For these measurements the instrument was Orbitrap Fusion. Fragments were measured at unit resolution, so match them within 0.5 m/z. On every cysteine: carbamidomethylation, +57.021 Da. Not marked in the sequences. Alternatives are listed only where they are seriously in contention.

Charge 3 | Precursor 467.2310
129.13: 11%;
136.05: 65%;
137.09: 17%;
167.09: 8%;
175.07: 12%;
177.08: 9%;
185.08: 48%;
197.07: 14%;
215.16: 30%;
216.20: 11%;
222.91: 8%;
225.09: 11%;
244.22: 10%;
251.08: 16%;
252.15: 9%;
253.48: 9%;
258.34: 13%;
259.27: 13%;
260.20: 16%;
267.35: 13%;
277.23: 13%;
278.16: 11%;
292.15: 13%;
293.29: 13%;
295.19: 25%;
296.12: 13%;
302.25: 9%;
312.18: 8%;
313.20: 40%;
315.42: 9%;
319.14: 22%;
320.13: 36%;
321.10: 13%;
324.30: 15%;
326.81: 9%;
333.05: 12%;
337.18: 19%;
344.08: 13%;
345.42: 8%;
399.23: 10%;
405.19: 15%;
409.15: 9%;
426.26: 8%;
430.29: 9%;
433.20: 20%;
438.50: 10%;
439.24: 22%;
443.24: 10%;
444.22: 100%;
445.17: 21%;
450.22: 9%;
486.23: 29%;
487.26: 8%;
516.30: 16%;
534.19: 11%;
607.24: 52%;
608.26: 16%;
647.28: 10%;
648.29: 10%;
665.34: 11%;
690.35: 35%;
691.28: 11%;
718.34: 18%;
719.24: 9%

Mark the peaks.
136.05 imm Y | 167.09 y1-H2O | 185.08 y1 | 295.19 y2-H2O | 313.20 y2 | 319.14 b3-H2O | 320.13 b3-NH3 | 337.18 b3 | 433.20 b4-NH3 | 444.22 y3 | 445.17 y3 isotope | 450.22 b4 | 607.24 y4 | 665.34 b6

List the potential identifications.
QAHLTNQYMQR[Label:13C(6)15N(4)] (confident, 99%)

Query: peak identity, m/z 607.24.
You are looking at y4 at m/z 607.24, which corresponds to the last 4 residues (YMQR), charge 1+.

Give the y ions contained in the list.
y1, y2, y3 and y4.